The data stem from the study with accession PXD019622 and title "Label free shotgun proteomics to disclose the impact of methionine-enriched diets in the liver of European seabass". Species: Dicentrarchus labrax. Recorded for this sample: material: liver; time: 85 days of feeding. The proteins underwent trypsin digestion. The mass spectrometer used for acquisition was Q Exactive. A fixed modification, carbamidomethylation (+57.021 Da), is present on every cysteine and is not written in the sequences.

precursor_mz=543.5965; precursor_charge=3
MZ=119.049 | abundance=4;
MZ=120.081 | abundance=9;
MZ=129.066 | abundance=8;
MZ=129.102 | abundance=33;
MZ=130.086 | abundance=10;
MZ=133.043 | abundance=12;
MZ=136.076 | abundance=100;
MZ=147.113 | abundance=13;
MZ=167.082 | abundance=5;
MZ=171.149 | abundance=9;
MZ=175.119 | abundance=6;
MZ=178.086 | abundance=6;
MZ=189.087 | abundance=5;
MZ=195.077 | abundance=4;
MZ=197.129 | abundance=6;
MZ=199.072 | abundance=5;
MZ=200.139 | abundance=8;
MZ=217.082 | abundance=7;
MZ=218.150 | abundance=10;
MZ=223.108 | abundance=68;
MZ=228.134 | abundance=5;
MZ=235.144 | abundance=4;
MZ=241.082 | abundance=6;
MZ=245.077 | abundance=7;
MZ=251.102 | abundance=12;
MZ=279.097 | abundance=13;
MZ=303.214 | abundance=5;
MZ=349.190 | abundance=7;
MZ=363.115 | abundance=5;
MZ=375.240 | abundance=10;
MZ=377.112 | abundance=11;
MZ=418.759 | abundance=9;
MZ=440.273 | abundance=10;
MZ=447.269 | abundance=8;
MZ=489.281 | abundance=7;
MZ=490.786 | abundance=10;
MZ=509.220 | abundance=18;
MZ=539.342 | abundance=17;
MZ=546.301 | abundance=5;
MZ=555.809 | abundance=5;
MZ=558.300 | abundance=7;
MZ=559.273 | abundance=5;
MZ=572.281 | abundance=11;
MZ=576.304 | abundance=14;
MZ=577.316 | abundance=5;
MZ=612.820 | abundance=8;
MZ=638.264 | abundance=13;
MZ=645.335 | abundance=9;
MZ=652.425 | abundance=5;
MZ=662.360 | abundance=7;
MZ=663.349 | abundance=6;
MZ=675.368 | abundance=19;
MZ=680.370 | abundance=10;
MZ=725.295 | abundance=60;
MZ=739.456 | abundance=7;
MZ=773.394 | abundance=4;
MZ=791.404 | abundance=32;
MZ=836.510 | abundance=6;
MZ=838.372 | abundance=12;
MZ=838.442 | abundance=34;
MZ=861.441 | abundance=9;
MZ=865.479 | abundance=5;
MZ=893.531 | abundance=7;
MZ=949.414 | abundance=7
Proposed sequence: KFVGGSSQISECMAK
Confidence in the match: high
Other contenders: -
PTMs: only the fixed ones
Error: -1.3 ppm
Matched intensity: 38%
Bonds covered: 10 of 14
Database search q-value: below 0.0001
Species: Dicentrarchus labrax
Observed mass: 1627.768 Da
Stretches of unproven order: K1-V3
Fragment annotation: 120.08 is imm(F), 129.10 is y1-H2O, 130.09 is y1-NH3, 133.04 is imm(C(cam)), 147.11 is y1, 200.14 is y2-H2O, 218.15 is y2, 349.19 is y3, 363.12 is internal CMA, 375.24 is b3, 377.11 is internal SEC, 489.28 is b5, 509.22 is y4, 558.30 is b6-H2O, 638.26 is y5, 645.34 is b7-H2O, 663.35 is b7, 725.30 is y6, 773.39 is b8-H2O, 791.40 is b8, 838.37 is y7, 949.41 is y8-NH3